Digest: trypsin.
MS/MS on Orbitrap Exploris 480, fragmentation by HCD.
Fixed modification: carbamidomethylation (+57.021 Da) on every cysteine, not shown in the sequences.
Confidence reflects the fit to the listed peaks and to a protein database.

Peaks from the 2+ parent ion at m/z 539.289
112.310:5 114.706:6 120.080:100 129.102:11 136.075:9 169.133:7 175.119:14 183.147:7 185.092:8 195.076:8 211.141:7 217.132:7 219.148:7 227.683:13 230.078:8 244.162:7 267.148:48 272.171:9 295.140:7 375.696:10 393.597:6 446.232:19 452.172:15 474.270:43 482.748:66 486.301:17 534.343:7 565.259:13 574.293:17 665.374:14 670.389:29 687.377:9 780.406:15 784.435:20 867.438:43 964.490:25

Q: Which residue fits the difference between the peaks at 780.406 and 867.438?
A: The gap is 87.032, which matches serine (S), residue mass 87.032.

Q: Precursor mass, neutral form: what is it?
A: Computed: 1076.563 Da. Method: (m/z − 1.00728) × 2.

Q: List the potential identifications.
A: IPSDMVFLR (confidence 99%)

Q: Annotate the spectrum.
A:
- 120.080: immonium F
- 175.119: y1
- 183.147: a2
- 185.092: int PS
- 211.141: b2
- 482.748: y8 2+
- 534.343: y4
- 665.374: y5
- 780.406: y6
- 867.438: y7
- 964.490: y8

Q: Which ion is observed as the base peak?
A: m/z 120.080 corresponds to immonium F, i.e. the immonium ion of phenylalanine.